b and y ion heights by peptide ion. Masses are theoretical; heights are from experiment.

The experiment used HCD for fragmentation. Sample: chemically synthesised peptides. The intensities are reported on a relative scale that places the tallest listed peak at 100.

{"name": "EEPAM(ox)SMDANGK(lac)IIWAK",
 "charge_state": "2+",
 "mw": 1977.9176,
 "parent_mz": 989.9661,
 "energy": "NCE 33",
 "productMz": [147.1128, 218.1499, 259.0925, 404.2292, 517.3133, 630.3973, 860.9235, 887.5349, 1001.5778, 1072.6150, 1187.6418, 1318.6824, 1405.7144, 1552.7498],
 "intensity": [30, 60, 17, 100, 57, 22, 23, 26, 29, 34, 47, 18, 48, 6],
 "assignment": ["y1", "y2", "b2", "y3", "y4", "y5", "y15²⁺", "y7", "y8", "y9", "y10", "y11", "y12", "y13"]}

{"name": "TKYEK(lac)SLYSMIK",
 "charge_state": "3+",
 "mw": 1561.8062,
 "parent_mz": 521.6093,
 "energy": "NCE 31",
 "productMz": [147.1128, 230.1499, 260.1969, 321.1700, 361.6896, 391.2374, 393.2133, 405.2056, 478.2694, 543.2793, 641.3327, 667.3391, 708.8576, 722.3719, 754.4167, 809.4039, 841.4488, 922.4880, 1041.5649],
 "intensity": [100, 12, 82, 2, 10, 5, 4, 4, 32, 1, 62, 1, 1, 5, 25, 15, 17, 5, 3],
 "assignment": ["y1", "b2", "y2", "y5²⁺", "b5²⁺", "y3", "b3", "b6²⁺", "y4", "b8²⁺", "y5", "y10²⁺", "b11²⁺", "b5", "y6", "b6", "y7", "b7", "y8"]}

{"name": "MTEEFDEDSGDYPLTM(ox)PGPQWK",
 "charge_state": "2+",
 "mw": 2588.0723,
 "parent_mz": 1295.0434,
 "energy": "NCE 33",
 "productMz": [233.0954, 333.1921, 491.1806, 558.3035, 615.3250, 712.3777, 859.4131, 1170.5975],
 "intensity": [8, 9, 13, 20, 14, 100, 8, 21],
 "assignment": ["b2", "y2", "b4", "y4", "y5", "y6", "y7", "y10"]}

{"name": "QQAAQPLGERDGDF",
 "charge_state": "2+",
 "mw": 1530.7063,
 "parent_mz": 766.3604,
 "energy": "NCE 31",
 "productMz": [166.0863, 257.1244, 281.1132, 328.1616, 398.1670, 399.1987, 454.7090, 503.2354, 527.2573, 567.2647, 597.7968, 609.2627, 626.3074, 683.8209, 737.3940, 738.3053, 795.3268, 908.4108, 1005.4636, 1133.5222, 1204.5593, 1275.5964, 1403.6550],
 "intensity": [7, 14, 3, 9, 1, 17, 2, 11, 4, 1, 2, 8, 3, 12, 2, 3, 21, 3, 100, 6, 15, 17, 1],
 "assignment": ["y1", "b2", "y2", "b3", "y7²⁺", "b4", "y8²⁺", "y9²⁺", "b5", "y10²⁺", "b11²⁺", "y5", "b12²⁺", "b13²⁺", "b7", "y6", "y7", "y8", "y9", "y10", "y11", "y12", "y13"]}

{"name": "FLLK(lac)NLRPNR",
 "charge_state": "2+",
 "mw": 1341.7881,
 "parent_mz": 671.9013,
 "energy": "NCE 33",
 "productMz": [175.1190, 261.1598, 289.1619, 328.2036, 374.2438, 386.2146, 485.2831, 541.8251, 542.3157, 574.3599, 598.3671, 688.4028, 769.4427, 801.4869, 957.5880, 969.5588, 1082.6429, 1168.6837],
 "intensity": [85, 100, 3, 7, 9, 97, 9, 31, 16, 4, 15, 5, 12, 9, 49, 10, 12, 41],
 "assignment": ["y1", "b2", "y2", "y5²⁺", "b3", "y3", "y7²⁺", "y8²⁺", "y4", "b4", "y9²⁺", "b5", "y6", "b6", "b7", "y7", "y8", "b9"]}

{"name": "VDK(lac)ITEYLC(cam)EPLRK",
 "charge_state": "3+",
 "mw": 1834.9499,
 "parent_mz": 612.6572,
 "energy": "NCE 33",
 "productMz": [147.1128, 215.1026, 257.1790, 303.2139, 415.2187, 416.2980, 513.3508, 528.3028, 642.3933, 758.3931, 921.4564],
 "intensity": [11, 21, 6, 11, 73, 5, 100, 7, 51, 11, 5],
 "assignment": ["y1", "b2", "y4²⁺", "y2", "b3", "y3", "y4", "b4", "y5", "b6", "b7"]}

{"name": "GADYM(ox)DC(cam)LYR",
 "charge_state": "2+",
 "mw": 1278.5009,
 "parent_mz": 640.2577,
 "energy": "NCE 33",
 "productMz": [129.0659, 175.1190, 244.0928, 338.1823, 451.2664],
 "intensity": [34, 100, 64, 38, 17],
 "assignment": ["b2", "y1", "b3", "y2", "y3"]}

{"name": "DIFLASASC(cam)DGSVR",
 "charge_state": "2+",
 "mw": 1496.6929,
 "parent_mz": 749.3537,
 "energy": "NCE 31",
 "productMz": [175.1190, 229.1183, 274.1874, 376.1867, 390.6689, 418.2408, 426.1874, 489.2708, 533.2678, 635.2982, 647.3399, 693.2985, 718.3770, 780.3305, 851.3676, 938.3996, 1009.4367, 1122.5208, 1269.5892, 1382.6732],
 "intensity": [100, 44, 4, 40, 2, 10, 3, 5, 3, 4, 2, 9, 1, 20, 11, 37, 36, 10, 9, 1],
 "assignment": ["y1", "b2", "y2", "b3", "y7²⁺", "y4", "y8²⁺", "b4", "y5", "y12²⁺", "b6", "y6", "b7", "y7", "y8", "y9", "y10", "y11", "y12", "y13"]}

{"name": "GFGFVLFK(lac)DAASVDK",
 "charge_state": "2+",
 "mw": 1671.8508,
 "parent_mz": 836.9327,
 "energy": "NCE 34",
 "productMz": [147.1128, 205.0972, 262.1186, 262.1397, 361.2082, 409.1870, 448.2402, 453.2324, 508.2554, 519.2773, 526.7666, 583.3086, 590.3144, 621.3395, 705.3414, 905.4575, 1052.5259, 1165.6100, 1264.6783, 1411.7467, 1468.7682],
 "intensity": [15, 62, 82, 34, 13, 26, 47, 4, 10, 24, 7, 2, 37, 4, 48, 56, 88, 100, 33, 3, 7],
 "assignment": ["y1", "b2", "b3", "y2", "y3", "b4", "y4", "y8²⁺", "b5", "y5", "y9²⁺", "y10²⁺", "y6", "b6", "y7", "y8", "y9", "y10", "y11", "y12", "y13"]}